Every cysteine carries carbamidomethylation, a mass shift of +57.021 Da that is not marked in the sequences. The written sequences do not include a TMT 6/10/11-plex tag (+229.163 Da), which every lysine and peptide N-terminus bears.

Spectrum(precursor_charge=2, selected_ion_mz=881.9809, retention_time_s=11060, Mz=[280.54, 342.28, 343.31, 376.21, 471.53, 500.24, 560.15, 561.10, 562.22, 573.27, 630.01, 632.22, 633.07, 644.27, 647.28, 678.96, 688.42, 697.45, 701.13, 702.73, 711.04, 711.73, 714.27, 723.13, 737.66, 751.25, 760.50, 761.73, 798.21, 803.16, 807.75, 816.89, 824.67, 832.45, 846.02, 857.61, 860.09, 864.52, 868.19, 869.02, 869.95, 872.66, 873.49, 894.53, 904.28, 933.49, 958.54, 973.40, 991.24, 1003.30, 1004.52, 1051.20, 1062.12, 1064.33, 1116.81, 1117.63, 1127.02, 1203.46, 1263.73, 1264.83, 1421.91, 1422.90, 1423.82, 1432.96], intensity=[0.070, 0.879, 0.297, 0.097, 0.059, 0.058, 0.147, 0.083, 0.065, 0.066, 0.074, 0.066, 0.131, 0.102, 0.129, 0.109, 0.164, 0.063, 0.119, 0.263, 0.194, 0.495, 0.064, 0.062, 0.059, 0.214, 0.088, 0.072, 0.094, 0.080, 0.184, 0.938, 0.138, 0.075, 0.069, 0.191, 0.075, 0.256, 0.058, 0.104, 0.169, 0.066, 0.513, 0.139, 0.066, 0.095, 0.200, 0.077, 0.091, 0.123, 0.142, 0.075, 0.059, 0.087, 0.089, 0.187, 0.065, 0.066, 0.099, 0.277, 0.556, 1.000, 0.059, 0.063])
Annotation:
342.28: y3
500.24: y5
573.27: b3
644.27: b4
647.28: y6
760.50: y7
904.28: b6
1003.30: b7
1116.81: b8
1263.73: b9
1421.91: b11
Possible peptides:
  TEIAEMVLM(ox)GTPLL: very strong
Error: +0.7 ppm | Cleavages seen: 7 of 13 | From protein: Duf1000 Domain of Thioredoxin-Li 1 (PAPYR_4076, A0ABQ8UNG1) | Organism: Paratrimastix pyriformis

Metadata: The sample under study is from Paratrimastix pyriformis. Recorded for this sample: material: cells; tmt channels: differential centrifugation subcellular fractions (LOPIT). Proteolytic enzyme: trypsin. Instrument = Orbitrap Fusion; fragmentation = CID. MS2 resolution: low (0.5 m/z tolerance).